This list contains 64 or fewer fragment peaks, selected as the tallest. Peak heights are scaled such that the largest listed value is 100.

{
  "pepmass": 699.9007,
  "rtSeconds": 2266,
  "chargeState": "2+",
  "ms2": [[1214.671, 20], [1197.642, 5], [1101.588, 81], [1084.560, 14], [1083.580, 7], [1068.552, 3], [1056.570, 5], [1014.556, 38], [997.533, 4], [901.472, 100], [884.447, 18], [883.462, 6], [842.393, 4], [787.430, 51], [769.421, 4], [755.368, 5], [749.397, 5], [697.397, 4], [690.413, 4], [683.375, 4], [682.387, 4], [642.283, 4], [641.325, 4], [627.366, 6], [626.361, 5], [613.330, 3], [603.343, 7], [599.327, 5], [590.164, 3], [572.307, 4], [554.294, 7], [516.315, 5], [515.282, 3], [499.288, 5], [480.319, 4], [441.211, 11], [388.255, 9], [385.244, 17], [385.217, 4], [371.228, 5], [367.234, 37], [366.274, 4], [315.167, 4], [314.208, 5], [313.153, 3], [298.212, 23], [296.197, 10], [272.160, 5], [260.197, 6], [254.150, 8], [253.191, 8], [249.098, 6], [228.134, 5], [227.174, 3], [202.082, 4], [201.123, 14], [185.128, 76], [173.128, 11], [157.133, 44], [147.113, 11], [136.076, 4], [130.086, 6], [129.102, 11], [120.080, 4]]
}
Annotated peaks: 147.113 is y1 +K, 260.197 is y2 +I, 388.255 is y3 +Q, 516.315 is y4 +Q, 603.343 is y5 +S, 787.430 is y7 +SP, 901.472 is y8 +N, 1014.556 is y9 +L, 1101.588 is y10 +S, 1214.671 is y11 +L, 185.128 is b2 +AL, 298.212 is b3 +L, 385.244 is b4 +S, 129.102 is y1-H2O, 130.086 is y1-NH3, 371.228 is y3-NH3, 499.288 is y4-NH3, 683.375 is y6-NH3, 769.421 is y7-H2O, 385.217 is y7-H2O^2, 883.462 is y8-H2O, 884.447 is y8-NH3, 997.533 is y9-NH3, 1083.580 is y10-H2O, 1084.560 is y10-NH3, 1197.642 is y11-NH3, 599.327 is y11-NH3^2, 367.234 is b4-H2O, 480.319 is b5-H2O, 157.133 is a2, 173.128 is internal LS-CO, 201.123 is internal LS, 202.082 is internal NS, 227.174 is internal LL, 228.134 is internal LN, 296.197 is internal LLS-H2O, 313.153 is internal PSQ, 314.208 is internal LLS, 315.167 is internal SLN, 441.211 is internal PSQQ, 554.294 is internal PSQQI
Peptide: ALLSLNSPSQQIK
Posterior probability: 99%
Precursor error: -0.7 ppm; Explained intensity: 87%; Cleavages seen: 10 of 12; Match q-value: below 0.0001; Observed mass: 1397.787 Da; Stretches of unproven order: A1-L2, S7-P8

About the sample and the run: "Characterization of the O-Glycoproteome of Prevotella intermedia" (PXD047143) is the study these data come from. Derived from Prevotella intermedia ATCC 25611 = DSM 20706. Conditions of this sample: strain: ATCC 25611. The peptides come from proteins digested with trypsin. The measurements were made on Orbitrap Fusion Lumos.